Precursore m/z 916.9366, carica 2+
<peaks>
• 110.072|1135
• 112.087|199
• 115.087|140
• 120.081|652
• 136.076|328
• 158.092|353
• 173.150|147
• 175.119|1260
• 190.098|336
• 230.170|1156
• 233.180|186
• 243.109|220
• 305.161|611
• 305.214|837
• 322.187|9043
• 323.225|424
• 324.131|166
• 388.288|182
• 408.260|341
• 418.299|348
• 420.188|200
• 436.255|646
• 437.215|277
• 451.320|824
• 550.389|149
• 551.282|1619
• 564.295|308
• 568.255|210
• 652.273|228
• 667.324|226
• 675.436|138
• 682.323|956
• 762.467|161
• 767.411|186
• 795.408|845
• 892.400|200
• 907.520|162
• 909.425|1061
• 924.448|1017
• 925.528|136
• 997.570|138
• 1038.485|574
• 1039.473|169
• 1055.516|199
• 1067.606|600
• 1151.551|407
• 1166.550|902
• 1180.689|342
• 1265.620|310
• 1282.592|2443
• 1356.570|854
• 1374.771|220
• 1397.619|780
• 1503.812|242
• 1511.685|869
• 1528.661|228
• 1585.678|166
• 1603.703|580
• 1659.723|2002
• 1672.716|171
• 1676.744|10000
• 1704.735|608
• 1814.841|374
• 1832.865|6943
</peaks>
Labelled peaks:
y1 175.12
y2 322.19
y3 437.22
y4 568.26
y5 667.32
y7 909.43
y9 1151.55
y10 1282.59
y11 1397.62
b1 436.26
b2 551.28
b3 682.32
b4 795.41
b5 924.45
b6 1038.49
b7 1166.55
b8 1265.62
b10 1511.69
y1-NH3 158.09
y2-NH3 305.16
y3-NH3 420.19
y7-NH3 892.40
a1 408.26
a4 767.41
p 1832.87
NQ internal 243.11
immonium R-NH3 112.09
immonium F 120.08
intact tag 305.21
Hits:
1. [TMTpro]-MDMLENQVMDFR (near certain)
Modifications: a TMTpro tag on the N-terminus; Calculated mass: 1831.8592 Da; Precursor mass error: -0.3 ppm; Protein: Glutathione S-transferase (LOC103068242, A0A9F2QBV2); Order taken from the database: none

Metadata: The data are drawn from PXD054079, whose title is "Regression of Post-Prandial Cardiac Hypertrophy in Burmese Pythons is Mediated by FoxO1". The origin of the sample is Python bivittatus. Conditions of this sample: material: heart ventricle tissue; mixed: pooled feeding timepoints (TMT multiplex). Protein digestion was performed with trypsin. The data come from Q Exactive HF-X. Processing: isotope clusters collapsed and converted to charge 1; other peaks left as measured.